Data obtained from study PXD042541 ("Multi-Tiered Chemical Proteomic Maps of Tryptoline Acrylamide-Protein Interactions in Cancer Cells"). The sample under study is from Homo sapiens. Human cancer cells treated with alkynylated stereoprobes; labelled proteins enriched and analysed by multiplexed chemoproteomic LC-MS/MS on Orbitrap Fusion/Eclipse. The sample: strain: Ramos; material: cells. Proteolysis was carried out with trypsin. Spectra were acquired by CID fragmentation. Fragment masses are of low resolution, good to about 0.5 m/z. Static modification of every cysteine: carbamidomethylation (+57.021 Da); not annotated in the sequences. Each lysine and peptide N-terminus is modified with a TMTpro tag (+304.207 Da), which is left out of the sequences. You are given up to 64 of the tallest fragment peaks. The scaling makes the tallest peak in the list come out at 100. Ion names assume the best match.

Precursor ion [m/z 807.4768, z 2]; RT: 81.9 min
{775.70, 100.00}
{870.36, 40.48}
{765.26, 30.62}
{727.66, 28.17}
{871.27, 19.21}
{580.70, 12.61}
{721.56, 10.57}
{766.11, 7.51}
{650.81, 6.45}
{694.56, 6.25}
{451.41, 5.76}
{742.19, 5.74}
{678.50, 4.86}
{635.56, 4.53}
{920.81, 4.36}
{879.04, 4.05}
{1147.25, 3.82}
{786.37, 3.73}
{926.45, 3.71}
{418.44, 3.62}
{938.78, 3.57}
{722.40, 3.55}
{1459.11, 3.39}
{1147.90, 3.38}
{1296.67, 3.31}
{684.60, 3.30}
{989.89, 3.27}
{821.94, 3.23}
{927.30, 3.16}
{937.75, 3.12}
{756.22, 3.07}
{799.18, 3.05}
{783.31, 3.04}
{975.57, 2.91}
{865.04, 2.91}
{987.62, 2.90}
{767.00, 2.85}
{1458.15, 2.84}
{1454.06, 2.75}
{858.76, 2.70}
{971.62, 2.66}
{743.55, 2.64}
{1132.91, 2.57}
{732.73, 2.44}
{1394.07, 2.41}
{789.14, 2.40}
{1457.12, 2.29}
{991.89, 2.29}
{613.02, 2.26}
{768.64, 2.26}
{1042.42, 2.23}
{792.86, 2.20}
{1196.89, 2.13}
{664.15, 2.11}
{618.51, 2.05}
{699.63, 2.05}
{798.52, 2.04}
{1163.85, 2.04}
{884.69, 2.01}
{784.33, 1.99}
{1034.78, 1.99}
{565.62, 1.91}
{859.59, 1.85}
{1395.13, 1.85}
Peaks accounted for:
ion	m/z
b1	418.44
y1	451.41
b2	565.62
y2	580.70
b6	1034.78
b7	1163.85
y7	1196.89
Likeliest peptide: LM(ox)ELLNEK (prob. 90%)
Molecular formula: C59[13C]14H126N12[15N]4O21S; Error: +2.2 ppm; Explained intensity: 7%; Backbone bonds with an ion: 4 of 7; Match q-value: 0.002; Protein's organism: Homo sapiens; Residues the ladder does not order: E3-N6